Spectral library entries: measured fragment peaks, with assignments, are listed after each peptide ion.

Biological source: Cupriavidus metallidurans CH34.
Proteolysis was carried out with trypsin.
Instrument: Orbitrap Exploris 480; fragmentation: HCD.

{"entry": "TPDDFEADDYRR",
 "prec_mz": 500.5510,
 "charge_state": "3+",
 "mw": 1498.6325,
 "Mz": [651.273,247.645,536.245,593.760,175.119,305.158,398.190,466.868,699.799,171.113,328.114,213.086,778.351,462.713,185.091,816.417,494.280,707.309,907.390,231.061,199.108,235.108,642.269,153.102,477.258,277.119,609.306,157.134,454.208,558.335,887.459,687.383,185.128,592.289,460.864,263.102,249.123,1145.451,1127.428,338.184],
 "rel": [10000,7051,6763,5264,3652,3560,2803,2639,2598,2317,2024,1476,1436,1368,1208,1146,1102,1027,1015,942,936,878,870,783,724,702,666,654,597,560,555,552,528,523,499,489,480,468,458,457],
 "assignment": ["y10^2+","y3^2+","y8^2+","y9^2+","y1","y4^2+","y6^2+","y11^3+","y11^2+","a2","internal PDD","internal PD","y6-NH3","y7^2+","internal PD-CO","","y3","y5-NH3","y7-NH3","internal DD","b2","internal DF-CO","y10-H2O^2+","","y3-NH3","internal FE","y4","","","","","","","y4-NH3","","internal DF","internal FE-CO","","",""]}
Chance of being right: 99%

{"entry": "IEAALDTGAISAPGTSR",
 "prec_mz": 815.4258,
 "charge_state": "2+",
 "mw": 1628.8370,
 "Mz": [247.144,1132.558,219.150,916.474,1145.601,675.344,1017.520,314.174,243.134,226.118,788.417,960.489,185.164,1164.549,1235.564,517.279,385.210,1163.547,551.229,1048.508,272.126,175.119,1193.595,245.095,632.345,772.408,1088.575,1245.622,359.120,1630.122,171.113,610.383,171.077,192.120,318.013,357.214,231.062],
 "rel": [10000,6353,6157,4712,4351,4250,4177,4165,4041,3267,3154,3103,2759,2710,2468,2411,2372,2321,2161,2120,2067,2054,2015,2000,1960,1951,1951,1895,1855,1804,1740,1719,1647,1620,1561,1555,1527],
 "assignment": ["","y12","","y10","","y7","y11","b3","b2","internal APG","y8","","","","","y5","b4","","","","internal EAA","y1","","","","","","y13","","","","","","","","a4",""]}
Chance of being right: 99%

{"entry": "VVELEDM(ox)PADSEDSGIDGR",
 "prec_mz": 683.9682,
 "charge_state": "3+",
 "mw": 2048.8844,
 "Mz": [919.460,171.149,232.140,862.440,990.494,205.097,199.144,1050.435,719.333,604.304,185.165,935.419,940.471,863.433,517.269,186.088,284.124,213.160,1218.511,374.100,602.323,276.134,416.263,1219.532,175.119,359.171,347.168,848.371,328.185,1091.555,1154.567,577.797,215.139,392.110,1041.504,832.376,531.289,936.401,431.725,158.093],
 "rel": [10000,6953,6943,6055,5303,4478,4460,4299,3896,3889,3584,3567,3411,3069,2893,2590,2123,1985,1975,1884,1864,1853,1824,1740,1727,1710,1577,1320,1289,1268,1254,1215,1201,1192,1168,1118,1100,1088,1086,1053],
 "assignment": ["","a2","y2","","","","b2","y10","y7","y6","","y9","","","y5","","internal PAD","","y12","internal EDM(ox)-H2O","","","","","y1","","y3","y8","b3","","","","","internal EDM(ox)","","b7","","","","y1-NH3"]}
Chance of being right: 99%

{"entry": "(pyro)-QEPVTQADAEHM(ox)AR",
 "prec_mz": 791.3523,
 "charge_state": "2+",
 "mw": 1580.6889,
 "Mz": [169.133,852.397,916.390,1081.496,338.135,845.348,980.456,298.176,781.351,280.165,666.329,995.427,1145.499,197.128,409.208,1044.465,573.251,230.114,730.334,169.097,437.203,212.103,530.250,538.248,911.377,313.150,671.313,466.251,520.242,1045.455,981.443,514.217,807.419,175.119,947.386,393.190,963.439,659.294,639.314,482.219],
 "rel": [10000,7021,5044,4929,4688,4082,3896,3772,3643,3345,3303,3301,3157,2988,2866,2729,2446,2428,2365,2313,2164,1997,1901,1831,1799,1676,1609,1583,1544,1487,1428,1405,1396,1287,1273,1177,1130,1116,1087,1084],
 "assignment": ["","y8-CH4SO","y8","y10-CH4SO","b3","y7","y9-CH4SO","internal PVT","","internal PVT-H2O","y6-CH4SO","","y10","","a4","y9","y10^2+","","y6","","b4","","y4","b5","","","y12^2+","y4-CH4SO","b5-H2O","","","y9-NH3^2+","","y1","","y3","","y5","y12-CH4SO^2+",""]}
Chance of being right: 99%

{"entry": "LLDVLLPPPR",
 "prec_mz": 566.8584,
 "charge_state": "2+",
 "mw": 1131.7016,
 "Mz": [466.277,342.202,906.539,199.180,692.447,579.360,227.175,328.187,441.271,449.251,791.513,175.119,369.225,413.275,352.197,120.081,187.108,272.172,554.354,455.287,310.176,215.103,213.160,526.357,251.103,129.102,935.474,401.221,255.145,309.194,703.379,509.333,136.075,410.266,448.266,466.363,590.299,466.191,169.133,692.309],
 "rel": [10000,3513,3491,3376,3071,3003,2183,1992,1719,1219,960,920,903,861,695,678,610,542,512,485,482,474,456,418,413,359,329,319,302,301,296,292,270,262,260,260,257,257,246,239],
 "assignment": ["y4","b3","y8","a2","y6","y5","b2","internal LDV","b4","y4-NH3","y7","y1","y3","a4","y3-NH3","","internal DV-CO","y2","b5","","","internal DV","internal VL","a5","","","","","y2-NH3","","","","","","y4-H2O","","","","",""]}
Chance of being right: 99%